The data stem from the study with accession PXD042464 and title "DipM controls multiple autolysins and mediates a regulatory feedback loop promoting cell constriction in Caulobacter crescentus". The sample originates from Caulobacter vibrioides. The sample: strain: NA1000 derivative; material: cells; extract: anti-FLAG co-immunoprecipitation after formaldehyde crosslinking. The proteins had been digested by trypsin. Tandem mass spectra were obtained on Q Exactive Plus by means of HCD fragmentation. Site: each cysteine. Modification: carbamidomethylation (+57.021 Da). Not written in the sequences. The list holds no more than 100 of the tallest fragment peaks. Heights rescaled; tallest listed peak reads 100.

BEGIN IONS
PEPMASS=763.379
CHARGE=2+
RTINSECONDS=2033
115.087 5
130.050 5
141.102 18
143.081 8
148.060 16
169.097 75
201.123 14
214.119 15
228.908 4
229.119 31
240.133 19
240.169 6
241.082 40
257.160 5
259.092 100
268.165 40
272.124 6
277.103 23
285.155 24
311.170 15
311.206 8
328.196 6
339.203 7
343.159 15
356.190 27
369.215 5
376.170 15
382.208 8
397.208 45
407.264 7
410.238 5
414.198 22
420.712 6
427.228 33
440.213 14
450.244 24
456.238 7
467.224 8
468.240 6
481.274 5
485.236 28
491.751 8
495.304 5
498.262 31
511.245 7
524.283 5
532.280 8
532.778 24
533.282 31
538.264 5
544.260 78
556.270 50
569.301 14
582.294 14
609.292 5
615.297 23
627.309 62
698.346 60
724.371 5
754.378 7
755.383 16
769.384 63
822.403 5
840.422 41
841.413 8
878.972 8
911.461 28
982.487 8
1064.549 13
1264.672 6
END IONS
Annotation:
y1+	148.060
y2+	277.103
y3+	376.170
y5+	544.260
y6+	615.297
b2+	143.081
b3+	214.119
b4+	285.155
b5+	414.198
b6+	485.236
b7+	556.270
b8+	627.309
b9+	698.346
b10+	769.384
b11+	840.422
b12+	911.461
b13+	982.487
y1-H2O+	130.050
y2-H2O+	259.092
b6-H2O+	467.224
b7-H2O+	538.264
b11-H2O+	822.403
a2+	115.087
a4+	257.160
precursor-H2O++	754.378
internal AP-CO	141.102
internal AP	169.097
internal VE-CO	201.123
internal VE	229.119
internal AAP	240.133
internal PAV	268.165
internal AAE	272.124
internal AAAP	311.170
internal APAV	339.203
internal AAAE	343.159
internal PAVE	397.208
Peptide call: AAAAEAAAAAAAAPAVEE
Confidence: high, 99%
Chemical formula: C64H104N18O25 | Theoretical neutral mass: 1524.7420 Da | Intensity explained: 70% | Organism: Caulobacter vibrioides | Measured neutral mass: 1524.743 Da | Order not fixed by the main ion series: P14-A15